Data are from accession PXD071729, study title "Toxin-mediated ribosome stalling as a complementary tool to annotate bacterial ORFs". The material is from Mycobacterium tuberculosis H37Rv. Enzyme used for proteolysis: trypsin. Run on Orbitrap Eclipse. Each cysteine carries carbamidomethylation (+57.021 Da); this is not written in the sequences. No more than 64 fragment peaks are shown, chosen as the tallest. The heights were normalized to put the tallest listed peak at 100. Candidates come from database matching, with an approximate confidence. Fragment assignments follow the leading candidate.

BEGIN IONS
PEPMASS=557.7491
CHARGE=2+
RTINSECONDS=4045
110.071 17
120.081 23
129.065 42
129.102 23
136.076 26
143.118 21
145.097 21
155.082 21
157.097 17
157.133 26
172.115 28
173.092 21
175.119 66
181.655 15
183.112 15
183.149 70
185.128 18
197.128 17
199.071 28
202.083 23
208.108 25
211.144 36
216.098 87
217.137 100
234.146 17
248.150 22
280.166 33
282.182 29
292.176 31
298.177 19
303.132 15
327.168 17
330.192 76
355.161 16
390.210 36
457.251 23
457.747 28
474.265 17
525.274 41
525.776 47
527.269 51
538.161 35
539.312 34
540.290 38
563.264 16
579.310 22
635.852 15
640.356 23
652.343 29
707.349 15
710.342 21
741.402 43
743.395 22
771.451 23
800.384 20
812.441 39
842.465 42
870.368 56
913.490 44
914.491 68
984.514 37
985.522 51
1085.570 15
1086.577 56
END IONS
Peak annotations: {"y2 +SK": 234.15, "y5 +DDV": 563.26, "y6 +F": 710.34, "y7 +C": 870.37, "y1-H2O": 129.10, "a2": 217.14, "Imm-F": 120.08}
Top hit: MICFDDVSK (0.90)
Modified residues: only the fixed ones
Explained intensity: 12%
Neutral mass: 1113.484 Da
Order not shown by the fragments: M1-I2, D5-V7, S8-K9